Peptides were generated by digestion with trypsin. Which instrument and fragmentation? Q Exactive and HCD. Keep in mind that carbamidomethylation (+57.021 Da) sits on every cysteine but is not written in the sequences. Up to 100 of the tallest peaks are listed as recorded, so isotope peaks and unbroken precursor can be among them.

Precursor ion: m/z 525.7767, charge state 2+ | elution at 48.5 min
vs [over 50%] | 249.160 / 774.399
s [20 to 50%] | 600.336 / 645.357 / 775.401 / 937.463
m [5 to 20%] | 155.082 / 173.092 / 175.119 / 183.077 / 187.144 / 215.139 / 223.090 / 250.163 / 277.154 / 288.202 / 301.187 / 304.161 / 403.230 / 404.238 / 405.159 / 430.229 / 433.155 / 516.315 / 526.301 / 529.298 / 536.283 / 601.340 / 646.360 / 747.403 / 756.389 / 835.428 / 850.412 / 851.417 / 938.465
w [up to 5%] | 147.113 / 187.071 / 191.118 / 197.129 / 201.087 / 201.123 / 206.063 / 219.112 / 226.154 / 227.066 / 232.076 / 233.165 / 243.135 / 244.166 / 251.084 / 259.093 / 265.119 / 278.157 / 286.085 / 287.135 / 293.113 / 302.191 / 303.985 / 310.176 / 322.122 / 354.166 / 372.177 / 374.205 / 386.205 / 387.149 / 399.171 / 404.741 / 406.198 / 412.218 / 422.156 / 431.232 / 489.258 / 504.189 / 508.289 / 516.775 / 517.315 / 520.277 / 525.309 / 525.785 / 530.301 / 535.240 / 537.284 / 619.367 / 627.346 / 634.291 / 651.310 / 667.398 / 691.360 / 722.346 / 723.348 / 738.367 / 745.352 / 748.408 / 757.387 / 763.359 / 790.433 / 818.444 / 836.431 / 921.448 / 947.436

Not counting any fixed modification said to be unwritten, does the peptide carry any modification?
None to report.

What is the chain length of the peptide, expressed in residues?
8 residues.

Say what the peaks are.
175.119 is y1 | 304.161 is y2 | 403.230 is y3 | 516.315 is y4 | 645.357 is y5 | 774.399 is y6 | 937.463 is y7 | 277.154 is b2 | 406.198 is b3 | 535.240 is b4 | 287.135 is y2-NH3 | 386.205 is y3-NH3 | 627.346 is y5-H2O | 756.389 is y6-H2O | 249.160 is a2 | 516.775 is prec-H2O++ | 215.139 is int. EL-CO | 243.135 is int. EL | 259.093 is int. EE | 265.119 is int. YE-CO | 293.113 is int. YE | 354.166 is int. EEL-H2O | 372.177 is int. EEL | 422.156 is int. YEE | 250.163 is a2 13C | 278.157 is b2 13C | 517.315 is y4 13C | 646.360 is y5 13C | 757.387 is y6-H2O 13C | 775.401 is y6 13C | 938.465 is y7 13C

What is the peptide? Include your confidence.
LYEELVER (99%)

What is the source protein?
Steroidogenic acute regulatory protein, mitochondrial (STAR, Q28918), residues 133 to 140; it is shared, with other genes numbering 1.

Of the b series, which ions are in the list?
b2, b3 and b4.

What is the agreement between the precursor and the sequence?
The calculated value is m/z 525.7769, and the resulting error is -0.5 ppm.